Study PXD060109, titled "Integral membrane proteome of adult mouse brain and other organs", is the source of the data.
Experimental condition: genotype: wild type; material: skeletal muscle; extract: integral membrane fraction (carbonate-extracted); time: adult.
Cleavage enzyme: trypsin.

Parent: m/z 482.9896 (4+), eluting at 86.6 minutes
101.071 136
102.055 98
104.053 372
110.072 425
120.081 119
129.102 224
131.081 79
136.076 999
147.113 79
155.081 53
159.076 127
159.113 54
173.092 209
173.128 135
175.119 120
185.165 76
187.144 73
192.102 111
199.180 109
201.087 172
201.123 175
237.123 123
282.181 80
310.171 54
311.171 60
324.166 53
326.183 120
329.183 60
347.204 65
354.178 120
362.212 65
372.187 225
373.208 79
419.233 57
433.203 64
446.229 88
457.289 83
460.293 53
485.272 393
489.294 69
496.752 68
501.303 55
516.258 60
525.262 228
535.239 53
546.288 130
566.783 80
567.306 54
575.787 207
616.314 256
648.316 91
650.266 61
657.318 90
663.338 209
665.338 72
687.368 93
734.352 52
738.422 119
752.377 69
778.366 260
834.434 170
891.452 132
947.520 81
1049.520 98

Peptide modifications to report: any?
Yes, it bears propionamide on C13.

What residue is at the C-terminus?
It is lysine (K).

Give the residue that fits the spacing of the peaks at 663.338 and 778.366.
The match is aspartate (D): gap 115.028, residue mass 115.027.

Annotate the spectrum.
y1+ +K: 147.113
y3+ +WR: 489.294
y4+ +C(+71.04): 663.338
y5+ +D: 778.366
y6+ +L: 891.452
y6++: 446.229
y7++ +T: 496.752
y8+ +G: 1049.520
y8++: 525.262
y9++ +T: 575.787
y10++ +Y: 657.318
b4+: 372.187
b5+ +I: 485.272
b6+ +M: 616.314
y1-H2O+: 129.102
y8-H2O++: 516.258
y9-H2O++: 566.783
y10-H2O++: 648.316
b3-H2O++: 120.081
b4-H2O+: 354.178
internal TG-CO: 131.081
internal TG: 159.076
internal TGTL: 373.208
Imm-M: 104.053
Imm-Y: 136.076

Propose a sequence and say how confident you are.
KGADIMYTGTLDC(+71.04)WRK
Confidence: probable

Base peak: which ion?
That's Imm-Y at m/z 136.076, in other words the immonium ion of tyrosine.

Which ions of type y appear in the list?
y1, y3, y4, y5, y6, y7, y8, y9 and y10.